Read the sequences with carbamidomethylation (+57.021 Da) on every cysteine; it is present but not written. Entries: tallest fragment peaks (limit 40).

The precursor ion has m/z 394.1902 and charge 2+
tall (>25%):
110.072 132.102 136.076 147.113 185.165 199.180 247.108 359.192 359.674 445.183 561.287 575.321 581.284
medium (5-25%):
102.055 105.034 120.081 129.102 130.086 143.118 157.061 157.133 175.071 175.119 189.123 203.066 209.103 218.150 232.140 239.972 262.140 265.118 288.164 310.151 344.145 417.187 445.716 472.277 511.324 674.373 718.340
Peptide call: HSGYPGGL
Conf.: low
Observed mass: 786.366 Da
Fragment matches: 110.072 imm H | 132.102 y1 | 136.076 imm Y | 189.123 y2 | 417.187 a4 | 445.183 b4

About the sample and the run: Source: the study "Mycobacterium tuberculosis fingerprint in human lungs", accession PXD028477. The study's record names Homo sapiens and Mycobacterium tuberculosis H37Rv. Conditions of this sample: material: exhaled breath condensate; extract: total protein, trypsin digest. Digestion protease: trypsin. Source instrument: Q Exactive HF-X.